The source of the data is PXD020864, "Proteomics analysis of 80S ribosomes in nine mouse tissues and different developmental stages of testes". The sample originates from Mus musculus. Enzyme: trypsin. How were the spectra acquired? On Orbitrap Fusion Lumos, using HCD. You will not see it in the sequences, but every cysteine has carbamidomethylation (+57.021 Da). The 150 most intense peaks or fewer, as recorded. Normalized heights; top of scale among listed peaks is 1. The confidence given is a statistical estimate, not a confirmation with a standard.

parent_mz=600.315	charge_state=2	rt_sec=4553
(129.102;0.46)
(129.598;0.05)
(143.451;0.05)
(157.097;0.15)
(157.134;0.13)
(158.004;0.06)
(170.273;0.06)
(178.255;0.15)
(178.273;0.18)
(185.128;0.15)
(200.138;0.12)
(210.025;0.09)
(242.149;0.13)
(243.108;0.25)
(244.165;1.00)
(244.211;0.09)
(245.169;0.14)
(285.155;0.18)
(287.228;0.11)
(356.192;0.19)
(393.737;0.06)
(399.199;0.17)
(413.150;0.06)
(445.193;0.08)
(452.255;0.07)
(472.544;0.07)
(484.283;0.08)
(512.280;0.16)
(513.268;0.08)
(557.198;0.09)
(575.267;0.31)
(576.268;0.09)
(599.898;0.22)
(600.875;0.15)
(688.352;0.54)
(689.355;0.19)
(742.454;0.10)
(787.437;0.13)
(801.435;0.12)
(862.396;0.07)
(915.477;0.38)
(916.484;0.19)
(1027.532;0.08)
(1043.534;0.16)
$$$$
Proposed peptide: (carb)-IQNILSEDPK [0.90]
PTMs: carbamylation on the N-terminus; Elemental formula: C51H86N14O19; Backbone bonds with an ion: 6 of 9; From protein: Serum paraoxonase/arylesterase 1 (Pon1, P52430); Taxon: Mus musculus; Precursor neutral mass: 1198.615 Da
Identified fragments:
m/z 244.165: y2
m/z 575.267: y5
m/z 688.352: y6
m/z 801.435: y7
m/z 915.477: y8
m/z 1043.534: y9
m/z 157.097: b1
m/z 285.155: b2
m/z 399.199: b3
m/z 512.280: b4
m/z 513.268: y9-H2O 2+
m/z 129.102: a1
m/z 243.108: internal-QN
m/z 356.192: internal-QNI
m/z 445.193: internal-LSED
m/z 245.169: y2 13C
m/z 576.268: y5 13C
m/z 689.355: y6 13C
m/z 916.484: y8 13C